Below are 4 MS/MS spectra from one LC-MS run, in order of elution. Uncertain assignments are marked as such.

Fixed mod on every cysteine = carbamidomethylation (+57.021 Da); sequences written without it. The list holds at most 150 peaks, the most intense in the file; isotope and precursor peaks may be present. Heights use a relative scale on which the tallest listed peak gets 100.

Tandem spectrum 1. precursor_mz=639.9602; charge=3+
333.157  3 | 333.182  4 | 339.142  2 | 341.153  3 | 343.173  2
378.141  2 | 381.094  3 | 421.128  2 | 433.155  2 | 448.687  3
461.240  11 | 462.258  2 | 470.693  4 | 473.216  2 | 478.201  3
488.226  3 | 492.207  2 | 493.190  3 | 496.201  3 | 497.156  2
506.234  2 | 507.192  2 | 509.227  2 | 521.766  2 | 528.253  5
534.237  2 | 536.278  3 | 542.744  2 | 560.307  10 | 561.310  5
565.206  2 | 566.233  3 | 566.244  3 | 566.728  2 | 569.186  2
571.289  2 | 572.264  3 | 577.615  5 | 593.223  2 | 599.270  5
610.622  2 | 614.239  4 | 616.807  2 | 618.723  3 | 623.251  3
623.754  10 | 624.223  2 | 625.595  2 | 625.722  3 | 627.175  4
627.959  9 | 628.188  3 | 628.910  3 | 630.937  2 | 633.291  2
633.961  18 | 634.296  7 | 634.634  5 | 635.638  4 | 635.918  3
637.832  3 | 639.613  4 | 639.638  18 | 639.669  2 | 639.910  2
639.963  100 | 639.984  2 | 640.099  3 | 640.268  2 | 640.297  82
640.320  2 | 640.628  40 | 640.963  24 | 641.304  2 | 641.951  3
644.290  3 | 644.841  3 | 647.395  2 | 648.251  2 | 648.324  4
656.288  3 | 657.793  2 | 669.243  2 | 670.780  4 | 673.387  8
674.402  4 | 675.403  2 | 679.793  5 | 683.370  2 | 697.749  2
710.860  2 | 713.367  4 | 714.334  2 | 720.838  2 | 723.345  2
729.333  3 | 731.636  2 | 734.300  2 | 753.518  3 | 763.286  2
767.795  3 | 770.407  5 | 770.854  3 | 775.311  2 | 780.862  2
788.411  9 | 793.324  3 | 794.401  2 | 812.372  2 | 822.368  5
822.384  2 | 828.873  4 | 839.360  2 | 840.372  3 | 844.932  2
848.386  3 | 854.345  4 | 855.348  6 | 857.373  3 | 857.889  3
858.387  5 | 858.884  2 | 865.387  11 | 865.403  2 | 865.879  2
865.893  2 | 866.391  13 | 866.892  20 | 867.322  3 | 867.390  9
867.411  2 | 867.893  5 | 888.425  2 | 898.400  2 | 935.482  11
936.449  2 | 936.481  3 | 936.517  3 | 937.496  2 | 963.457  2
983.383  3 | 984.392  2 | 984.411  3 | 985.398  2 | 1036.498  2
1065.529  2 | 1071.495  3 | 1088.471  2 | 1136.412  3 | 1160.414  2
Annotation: 333.182 [y3 +GEK], 461.240 [y4 +Q], 560.307 [y5 +V], 673.387 [y6 +I], 788.411 [y7 +D], 935.482 [y8 +F], 866.391 [y15 2+], 627.175 [b6], 378.141 [b7 2+ +K], 854.345 [b8 +V], 983.383 [b9 +E], 492.207 [b9 2+], 623.251 [b11 2+ +FD], 679.793 [b12 2+ +I], 729.333 [b13 2+ +V], 770.407 [y7-H2O], 637.832 [y11-NH3 2+], 714.334 [y12-NH3 2+], 828.873 [y14-H2O 2+], 857.373 [y15-H2O 2+], 857.889 [y15-NH3 2+], 614.239 [b11-H2O 2+], 670.780 [b12-H2O 2+], 633.961 [p-H2O 3+], 639.963 [p 3+], 496.201 [internal DE(+23.96)KV], 561.310 [y5 13C], 634.296 [p-H2O 3+ 13C], 634.634 [p-H2O 3+ 13C2], 858.387 [y15-NH3 2+ 13C], 858.884 [y15-NH3 2+ 13C2], 866.892 [y15 2+ 13C], 867.390 [y15 2+ 13C2], 867.893 [y15 2+ 13C3], 936.481 [y8 13C], 984.392 [b9 13C], 985.398 [b9 13C2]
Ranked matches:
#1 SVGDDEKVEFDIVQGEK and an aluminium ion in place of three protons (+23.958 Da), position not fixed by the fragments 90%

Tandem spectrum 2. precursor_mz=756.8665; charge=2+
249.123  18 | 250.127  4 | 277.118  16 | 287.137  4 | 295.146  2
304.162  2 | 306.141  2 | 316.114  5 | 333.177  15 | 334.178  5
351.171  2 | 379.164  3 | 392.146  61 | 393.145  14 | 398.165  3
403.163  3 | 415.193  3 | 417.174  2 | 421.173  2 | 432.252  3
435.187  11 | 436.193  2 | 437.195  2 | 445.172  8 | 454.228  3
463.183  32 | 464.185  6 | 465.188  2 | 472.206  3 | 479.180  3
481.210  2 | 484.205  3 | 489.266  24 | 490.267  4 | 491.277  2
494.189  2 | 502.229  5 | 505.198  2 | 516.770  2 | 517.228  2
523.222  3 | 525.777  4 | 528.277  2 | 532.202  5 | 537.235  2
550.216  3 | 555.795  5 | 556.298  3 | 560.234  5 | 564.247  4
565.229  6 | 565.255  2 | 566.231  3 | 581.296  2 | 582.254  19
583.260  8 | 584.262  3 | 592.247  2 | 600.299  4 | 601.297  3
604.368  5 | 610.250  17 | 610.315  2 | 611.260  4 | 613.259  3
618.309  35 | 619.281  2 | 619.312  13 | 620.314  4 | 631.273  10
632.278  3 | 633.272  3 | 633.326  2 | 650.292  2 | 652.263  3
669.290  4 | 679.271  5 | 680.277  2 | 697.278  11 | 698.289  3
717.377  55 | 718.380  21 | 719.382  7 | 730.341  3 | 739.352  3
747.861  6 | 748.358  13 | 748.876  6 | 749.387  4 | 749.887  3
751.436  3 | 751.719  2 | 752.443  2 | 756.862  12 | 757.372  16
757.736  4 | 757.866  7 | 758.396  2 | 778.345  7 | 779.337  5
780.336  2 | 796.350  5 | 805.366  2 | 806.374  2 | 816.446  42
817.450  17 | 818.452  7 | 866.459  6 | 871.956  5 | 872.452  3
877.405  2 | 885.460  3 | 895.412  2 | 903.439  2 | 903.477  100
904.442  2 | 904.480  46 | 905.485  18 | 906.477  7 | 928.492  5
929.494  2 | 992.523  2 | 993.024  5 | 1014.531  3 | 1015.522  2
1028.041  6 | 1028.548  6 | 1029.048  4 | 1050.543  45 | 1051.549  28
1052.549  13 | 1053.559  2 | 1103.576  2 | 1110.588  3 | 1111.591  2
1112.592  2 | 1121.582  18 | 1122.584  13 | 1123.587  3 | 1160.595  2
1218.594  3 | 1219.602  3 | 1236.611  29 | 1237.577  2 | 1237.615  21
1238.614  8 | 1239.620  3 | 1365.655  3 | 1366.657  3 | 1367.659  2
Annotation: nothing assigned
Ranked matches: no peptide assigned

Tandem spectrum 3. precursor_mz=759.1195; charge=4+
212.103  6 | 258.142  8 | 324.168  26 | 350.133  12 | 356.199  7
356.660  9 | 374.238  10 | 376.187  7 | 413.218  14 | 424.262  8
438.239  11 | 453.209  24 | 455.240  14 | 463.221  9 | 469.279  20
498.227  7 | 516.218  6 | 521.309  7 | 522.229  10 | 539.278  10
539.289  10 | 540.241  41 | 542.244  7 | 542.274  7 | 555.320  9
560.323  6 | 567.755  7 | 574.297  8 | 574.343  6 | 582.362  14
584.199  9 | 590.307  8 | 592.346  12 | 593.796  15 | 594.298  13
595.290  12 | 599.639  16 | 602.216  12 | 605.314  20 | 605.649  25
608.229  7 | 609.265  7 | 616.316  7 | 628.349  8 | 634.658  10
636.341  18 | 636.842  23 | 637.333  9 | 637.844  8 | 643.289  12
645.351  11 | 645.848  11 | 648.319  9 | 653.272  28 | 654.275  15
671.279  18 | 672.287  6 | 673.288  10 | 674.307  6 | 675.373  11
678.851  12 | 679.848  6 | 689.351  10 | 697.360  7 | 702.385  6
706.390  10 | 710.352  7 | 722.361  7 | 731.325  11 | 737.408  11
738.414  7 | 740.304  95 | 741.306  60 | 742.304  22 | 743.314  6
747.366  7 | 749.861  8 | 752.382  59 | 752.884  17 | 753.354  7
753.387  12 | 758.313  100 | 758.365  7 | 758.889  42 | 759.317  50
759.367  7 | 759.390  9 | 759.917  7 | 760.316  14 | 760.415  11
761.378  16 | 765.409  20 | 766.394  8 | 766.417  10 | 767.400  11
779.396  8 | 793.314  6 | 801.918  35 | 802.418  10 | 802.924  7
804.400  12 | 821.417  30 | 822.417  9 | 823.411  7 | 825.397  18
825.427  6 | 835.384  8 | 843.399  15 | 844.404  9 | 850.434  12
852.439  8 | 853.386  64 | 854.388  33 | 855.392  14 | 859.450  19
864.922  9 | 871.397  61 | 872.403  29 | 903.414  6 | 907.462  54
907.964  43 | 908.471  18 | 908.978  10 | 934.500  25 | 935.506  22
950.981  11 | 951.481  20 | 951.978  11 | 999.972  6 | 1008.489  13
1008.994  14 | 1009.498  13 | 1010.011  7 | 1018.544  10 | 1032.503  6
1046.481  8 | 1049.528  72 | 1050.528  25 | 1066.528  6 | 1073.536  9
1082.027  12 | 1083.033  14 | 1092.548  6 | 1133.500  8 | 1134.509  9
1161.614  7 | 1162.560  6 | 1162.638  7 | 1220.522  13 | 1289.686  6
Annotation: 438.239 [y3 +YQK], 539.278 [y4 +T], 767.400 [y6 +DI], 1049.528 [y9 +PNA], 593.796 [y10 2+ +H], 678.851 [y12 2+ +GL], 752.382 [y13 2+ +F], 801.918 [y14 2+ +V], 907.462 [y16 2+ +PN], 605.314 [y16 3+], 950.981 [y17 2+ +S], 1008.489 [y18 2+ +D], 1082.027 [y19 2+ +F], 258.142 [y2-NH3], 821.417 [y7-NH3], 1032.503 [y9-NH3], 850.434 [y15-NH3 2+], 999.972 [y18-NH3 2+], 1073.536 [y19-NH3 2+], 350.133 [internal FDS], 376.187 [internal LFD], 455.240 [internal FGLH], 463.221 [internal SLFD], 628.349 [internal PNVFGL], 594.298 [y10 2+ 13C], 605.649 [y16 3+ 13C], 752.884 [y13 2+ 13C], 753.387 [y13 2+ 13C2], 802.418 [y14 2+ 13C], 802.924 [y14 2+ 13C2], 822.417 [y7-NH3 13C], 907.964 [y16 2+ 13C], 908.471 [y16 2+ 13C2], 908.978 [y16 2+ 13C3], 951.481 [y17 2+ 13C], 951.978 [y17 2+ 13C2], 1008.994 [y18 2+ 13C], 1009.498 [y18 2+ 13C2], 1050.528 [y9 13C]
Ranked matches:
#1 AHVETMSLFDSPNVFGLHPNADITYQK as its M+2 isotope 90%
Theoretical neutral mass: 3030.4546 Da

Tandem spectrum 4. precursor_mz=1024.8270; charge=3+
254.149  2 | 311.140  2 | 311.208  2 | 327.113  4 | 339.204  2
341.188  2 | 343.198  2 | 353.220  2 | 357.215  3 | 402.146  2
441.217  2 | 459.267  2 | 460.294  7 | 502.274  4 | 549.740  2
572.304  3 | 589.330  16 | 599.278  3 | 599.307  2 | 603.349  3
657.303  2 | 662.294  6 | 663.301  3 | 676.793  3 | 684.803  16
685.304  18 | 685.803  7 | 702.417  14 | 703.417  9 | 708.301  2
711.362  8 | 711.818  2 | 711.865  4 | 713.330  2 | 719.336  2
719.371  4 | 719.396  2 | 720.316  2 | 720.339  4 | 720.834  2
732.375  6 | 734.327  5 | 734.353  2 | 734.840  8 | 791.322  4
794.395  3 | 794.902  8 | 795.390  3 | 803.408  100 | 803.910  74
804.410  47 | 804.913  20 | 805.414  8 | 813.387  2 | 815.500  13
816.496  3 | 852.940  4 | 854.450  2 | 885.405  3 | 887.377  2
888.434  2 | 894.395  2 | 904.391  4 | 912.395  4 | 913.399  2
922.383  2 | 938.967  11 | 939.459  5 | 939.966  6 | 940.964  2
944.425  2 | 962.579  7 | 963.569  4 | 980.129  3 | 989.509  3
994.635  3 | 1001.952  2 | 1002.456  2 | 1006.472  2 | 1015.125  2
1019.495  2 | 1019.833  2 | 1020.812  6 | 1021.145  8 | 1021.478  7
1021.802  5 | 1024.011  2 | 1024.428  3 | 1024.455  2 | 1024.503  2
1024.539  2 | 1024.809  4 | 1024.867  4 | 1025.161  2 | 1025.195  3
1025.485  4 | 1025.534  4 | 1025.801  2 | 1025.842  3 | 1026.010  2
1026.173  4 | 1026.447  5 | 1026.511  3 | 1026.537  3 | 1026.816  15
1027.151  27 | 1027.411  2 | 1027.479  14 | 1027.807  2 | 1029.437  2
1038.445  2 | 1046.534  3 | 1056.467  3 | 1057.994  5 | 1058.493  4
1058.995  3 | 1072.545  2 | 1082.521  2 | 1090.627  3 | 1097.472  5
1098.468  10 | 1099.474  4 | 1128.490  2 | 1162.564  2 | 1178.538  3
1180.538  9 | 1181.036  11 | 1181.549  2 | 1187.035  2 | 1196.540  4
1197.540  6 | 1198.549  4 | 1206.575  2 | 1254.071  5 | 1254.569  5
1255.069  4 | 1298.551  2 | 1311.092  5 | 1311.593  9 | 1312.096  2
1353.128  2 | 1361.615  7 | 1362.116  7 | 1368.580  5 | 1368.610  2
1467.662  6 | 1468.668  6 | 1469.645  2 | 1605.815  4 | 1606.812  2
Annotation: 460.294 [y4], 589.330 [y5 +E], 702.417 [y6 +L], 815.500 [y7 +I], 962.579 [y8 +F], 1605.815 [y14], 938.967 [y17 2+ +N(+0.98)GV], 502.274 [b5], 662.294 [b6 +C], 912.395 [b8 +SY], 1026.447 [b9 +N], 1097.472 [b10 +A], 1196.540 [b11 +V], 1368.580 [b13 +N(+0.98)G], 1467.662 [b14 +V], 572.304 [y5-NH3], 343.198 [y6-NH3 2+], 794.902 [y14-NH3 2+], 1072.545 [y20-NH3 2+], 353.220 [b4-H2O], 894.395 [b8-H2O], 1178.538 [b11-H2O], 254.149 [internal GVP], 402.146 [internal PSCG], 663.301 [b6 13C], 703.417 [y6 13C], 816.496 [y7 13C], 913.399 [b8 13C], 1468.668 [b14 13C], 1606.812 [y14 13C]
Ranked matches:
#1 VASIMCSYNAVN(+0.98)GVPSCGNKFILETIAR 75%

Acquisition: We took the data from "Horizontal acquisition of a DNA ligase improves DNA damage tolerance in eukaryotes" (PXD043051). Taxon: Adineta vaga. Digestion enzyme: trypsin. Acquired on timsTOF Pro.